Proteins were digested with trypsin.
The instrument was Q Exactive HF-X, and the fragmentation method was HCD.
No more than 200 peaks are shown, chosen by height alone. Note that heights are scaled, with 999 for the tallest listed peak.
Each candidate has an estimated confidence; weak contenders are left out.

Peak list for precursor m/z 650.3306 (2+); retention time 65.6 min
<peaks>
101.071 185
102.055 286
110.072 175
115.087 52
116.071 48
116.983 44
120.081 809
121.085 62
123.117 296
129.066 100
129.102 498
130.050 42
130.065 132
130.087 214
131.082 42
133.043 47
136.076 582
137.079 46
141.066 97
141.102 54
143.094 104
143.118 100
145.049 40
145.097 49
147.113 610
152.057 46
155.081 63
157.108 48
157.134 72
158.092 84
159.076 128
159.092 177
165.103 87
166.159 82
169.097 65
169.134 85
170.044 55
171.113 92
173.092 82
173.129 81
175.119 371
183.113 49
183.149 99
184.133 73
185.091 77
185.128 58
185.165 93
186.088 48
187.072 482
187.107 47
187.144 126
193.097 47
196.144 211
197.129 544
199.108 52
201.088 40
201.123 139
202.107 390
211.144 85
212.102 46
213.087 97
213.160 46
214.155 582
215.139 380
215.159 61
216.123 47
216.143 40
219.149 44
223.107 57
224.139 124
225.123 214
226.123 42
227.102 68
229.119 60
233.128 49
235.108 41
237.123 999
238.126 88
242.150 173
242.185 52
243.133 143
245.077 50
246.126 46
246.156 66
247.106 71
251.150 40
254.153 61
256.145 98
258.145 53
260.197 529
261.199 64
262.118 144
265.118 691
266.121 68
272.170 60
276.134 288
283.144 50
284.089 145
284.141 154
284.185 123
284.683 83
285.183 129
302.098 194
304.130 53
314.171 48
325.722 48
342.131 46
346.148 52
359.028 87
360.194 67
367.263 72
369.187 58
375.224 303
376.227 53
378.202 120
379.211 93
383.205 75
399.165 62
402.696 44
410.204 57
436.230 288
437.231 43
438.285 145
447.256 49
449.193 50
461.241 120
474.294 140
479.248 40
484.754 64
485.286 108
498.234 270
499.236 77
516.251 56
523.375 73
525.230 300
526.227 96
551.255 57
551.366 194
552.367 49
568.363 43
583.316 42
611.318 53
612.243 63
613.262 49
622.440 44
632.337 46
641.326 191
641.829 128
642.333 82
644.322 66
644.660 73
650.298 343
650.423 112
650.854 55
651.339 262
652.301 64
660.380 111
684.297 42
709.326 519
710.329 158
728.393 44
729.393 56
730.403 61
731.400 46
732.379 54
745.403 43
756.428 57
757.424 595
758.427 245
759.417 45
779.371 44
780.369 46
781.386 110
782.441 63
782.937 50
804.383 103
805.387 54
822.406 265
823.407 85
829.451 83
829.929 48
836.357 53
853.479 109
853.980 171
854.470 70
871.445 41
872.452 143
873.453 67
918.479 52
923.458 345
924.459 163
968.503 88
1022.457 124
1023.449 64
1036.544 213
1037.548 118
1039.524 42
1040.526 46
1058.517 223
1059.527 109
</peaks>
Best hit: QLGEDPWVDIK
Confidence in the match: very high, 99%
Other candidates: none in contention
PTMs: none
Formula: C59H90N14O19
Calculated monoisotopic mass: 1298.6507 Da
Backbone bonds with an ion: 7 of 10
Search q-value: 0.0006
Precursor neutral mass: 1298.647 Da
Residues whose order the peaks leave open: Q1-L2, G3-E4, P6-W7
What each peak is:
y(1): 147.113
y(6): 757.424
a(2): 214.155
y(2): 260.197
y(1)-H2O: 129.102
y(3): 375.224
b(5)-H2O: 525.230
imm(E): 102.055
int. DPWV: 498.234
y(6) iso1: 758.427
y(9): 1058.517
y(1)-NH3: 130.087
b(2)-NH3: 225.123
int. GED: 302.098
parent-H2O++: 641.326
a(1): 101.071
imm(W): 159.092
b(2): 242.150
int. GED-H2O: 284.089
y(7): 872.452
y(4): 474.294
parent-H2O++ iso1: 641.829
b(9)-H2O: 1022.457
b(2)-H2O: 224.139
y(9) iso1: 1059.527
y(6)++: 379.211
parent-H2O++ iso2: 642.333
int. DPWV iso1: 499.236
int. PWV: 383.205
y(7) iso1: 873.453
y(2) iso1: 261.199
int. DPW: 399.165
a(2) iso1: 215.159
b(4)-H2O: 410.204
y(3) iso1: 376.227
int. PWVDI: 611.318
y(2)-H2O: 242.185
int. EDP: 342.131